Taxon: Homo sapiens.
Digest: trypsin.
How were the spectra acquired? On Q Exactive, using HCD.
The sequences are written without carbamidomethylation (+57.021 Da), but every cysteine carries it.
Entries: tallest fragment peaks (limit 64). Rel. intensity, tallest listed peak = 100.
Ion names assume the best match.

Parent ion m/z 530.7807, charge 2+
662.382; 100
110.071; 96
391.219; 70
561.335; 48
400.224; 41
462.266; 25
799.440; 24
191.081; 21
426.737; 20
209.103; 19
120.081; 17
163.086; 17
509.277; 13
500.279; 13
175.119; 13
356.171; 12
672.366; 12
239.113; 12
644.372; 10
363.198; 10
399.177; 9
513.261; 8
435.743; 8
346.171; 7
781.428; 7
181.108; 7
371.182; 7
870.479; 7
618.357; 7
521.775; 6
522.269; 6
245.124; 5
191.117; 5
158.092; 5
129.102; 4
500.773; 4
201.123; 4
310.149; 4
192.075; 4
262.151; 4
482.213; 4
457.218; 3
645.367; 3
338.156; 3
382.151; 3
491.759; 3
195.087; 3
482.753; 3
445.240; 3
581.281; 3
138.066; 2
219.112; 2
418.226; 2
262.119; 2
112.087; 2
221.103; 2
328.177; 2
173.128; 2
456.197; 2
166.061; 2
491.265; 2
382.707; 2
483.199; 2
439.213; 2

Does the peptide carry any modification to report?
Yes, carbamylation on the N-terminus.

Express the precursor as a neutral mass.
Taking the proton mass 1.00728 off the m/z and then multiplying by 2 gives 1059.547 Da.

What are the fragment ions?
mz,ion
175.119,y1
262.151,y2
363.198,y3
462.266,y4
561.335,y5
662.382,y6
799.440,y7
400.224,y7++
870.479,y8
435.743,y8++
191.081,b1
262.119,b2
399.177,b3
158.092,y1-NH3
245.124,y2-NH3
346.171,y3-NH3
445.240,y4-NH3
644.372,y6-H2O
781.428,y7-H2O
391.219,y7-H2O++
426.737,y8-H2O++
482.213,b4-H2O
581.281,b5-H2O
163.086,a1
371.182,a3
521.775,prec-H2O++
522.269,prec-NH3++
173.128,int TV-CO
181.108,int AH-CO
201.123,int TV
209.103,int AH
221.103,int HT-H2O
239.113,int HT
310.149,int AHT
110.071,Imm-H
112.087,Imm-R-NH3
120.081,Imm-F

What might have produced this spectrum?
(carb)-FAHTVVTSR 90%